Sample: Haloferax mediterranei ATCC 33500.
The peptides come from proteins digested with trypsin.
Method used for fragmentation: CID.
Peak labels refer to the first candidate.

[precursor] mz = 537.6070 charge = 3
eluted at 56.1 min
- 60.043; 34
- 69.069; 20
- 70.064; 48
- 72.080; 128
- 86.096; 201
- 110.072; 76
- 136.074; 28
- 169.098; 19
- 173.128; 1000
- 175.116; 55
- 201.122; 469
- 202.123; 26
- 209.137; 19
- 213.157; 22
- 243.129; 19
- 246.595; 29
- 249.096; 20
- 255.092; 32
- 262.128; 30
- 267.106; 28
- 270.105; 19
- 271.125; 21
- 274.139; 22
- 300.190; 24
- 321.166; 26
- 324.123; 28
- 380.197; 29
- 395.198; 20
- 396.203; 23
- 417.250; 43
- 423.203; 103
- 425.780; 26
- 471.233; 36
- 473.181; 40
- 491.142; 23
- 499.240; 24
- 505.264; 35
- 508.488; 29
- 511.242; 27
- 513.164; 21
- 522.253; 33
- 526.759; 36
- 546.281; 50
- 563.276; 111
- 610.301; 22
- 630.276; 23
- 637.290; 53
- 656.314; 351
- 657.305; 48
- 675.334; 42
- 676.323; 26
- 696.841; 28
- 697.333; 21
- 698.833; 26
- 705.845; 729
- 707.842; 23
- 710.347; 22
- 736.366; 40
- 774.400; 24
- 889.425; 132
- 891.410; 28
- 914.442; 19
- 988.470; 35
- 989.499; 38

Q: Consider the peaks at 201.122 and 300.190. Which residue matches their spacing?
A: Observed difference: 99.068. Matching residue: valine (V). Residue mass: 99.068.

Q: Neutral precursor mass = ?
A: 1609.799 Da, i.e. (m/z − 1.00728) × 3.

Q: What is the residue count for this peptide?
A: 14 amino acid residues.

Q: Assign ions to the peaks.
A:
* 175.12 = y1
* 417.25 = y3
* 546.28 = y4
* 675.33 = y5
* 774.40 = y6
* 889.43 = y7
* 563.28 = y9(2+)
* 656.31 = y11(2+)
* 705.85 = y12(2+)
* 201.12 = b2
* 300.19 = b3
* 696.84 = y12-18(2+)
* 697.33 = y12-17(2+)
* 173.13 = a2
* 249.10 = internal-EH-18
* 267.11 = internal-EH
* 72.08 = immonium V
* 86.10 = immonium L/I
* 110.07 = immonium H

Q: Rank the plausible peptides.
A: SIVGEHVDVEELER (prob. 0.99)

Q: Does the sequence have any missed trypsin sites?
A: Count: 0.